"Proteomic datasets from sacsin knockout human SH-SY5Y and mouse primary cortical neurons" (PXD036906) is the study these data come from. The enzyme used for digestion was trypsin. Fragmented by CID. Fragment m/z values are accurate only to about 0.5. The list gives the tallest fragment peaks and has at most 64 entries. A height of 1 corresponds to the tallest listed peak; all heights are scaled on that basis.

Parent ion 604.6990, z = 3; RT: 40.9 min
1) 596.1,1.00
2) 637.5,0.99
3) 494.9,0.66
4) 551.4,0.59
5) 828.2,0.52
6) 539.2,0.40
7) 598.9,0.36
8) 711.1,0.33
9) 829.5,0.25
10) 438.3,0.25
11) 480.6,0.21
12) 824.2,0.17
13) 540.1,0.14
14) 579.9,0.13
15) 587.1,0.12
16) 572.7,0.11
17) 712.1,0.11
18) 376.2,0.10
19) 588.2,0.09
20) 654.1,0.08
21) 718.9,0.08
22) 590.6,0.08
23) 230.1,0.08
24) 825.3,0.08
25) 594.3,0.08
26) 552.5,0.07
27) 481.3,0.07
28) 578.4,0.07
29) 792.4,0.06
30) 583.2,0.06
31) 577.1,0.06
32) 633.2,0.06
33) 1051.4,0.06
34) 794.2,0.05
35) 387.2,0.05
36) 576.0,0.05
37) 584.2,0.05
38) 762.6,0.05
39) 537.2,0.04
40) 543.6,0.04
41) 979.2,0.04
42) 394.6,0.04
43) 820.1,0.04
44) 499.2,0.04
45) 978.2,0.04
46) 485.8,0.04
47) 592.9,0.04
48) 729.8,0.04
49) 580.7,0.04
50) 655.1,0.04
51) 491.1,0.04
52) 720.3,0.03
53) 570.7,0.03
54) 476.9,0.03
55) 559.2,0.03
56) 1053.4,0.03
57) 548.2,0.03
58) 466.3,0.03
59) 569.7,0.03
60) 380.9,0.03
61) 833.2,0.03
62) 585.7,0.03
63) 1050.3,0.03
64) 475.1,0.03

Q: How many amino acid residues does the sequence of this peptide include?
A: Peptide length = 10 residues.

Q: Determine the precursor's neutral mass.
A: 1811.075 Da, i.e. (m/z − 1.00728) × 3.

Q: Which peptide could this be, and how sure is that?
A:
- [TMT6plex]-K[TMT6plex]NSSIIGDYK[TMT6plex] [0.99]

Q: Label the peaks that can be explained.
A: 376.2 y1; 438.3 b4 2+; 494.9 b5 2+; 539.2 y2; 540.1 y2 isotope; 551.4 b6 2+; 559.2 a1; 579.9 b7 2+; 587.1 b1; 637.5 b8 2+; 654.1 y3; 655.1 y3 isotope; 711.1 y4; 712.1 y4 isotope; 718.9 b9 2+; 824.2 y5; 825.3 y5 isotope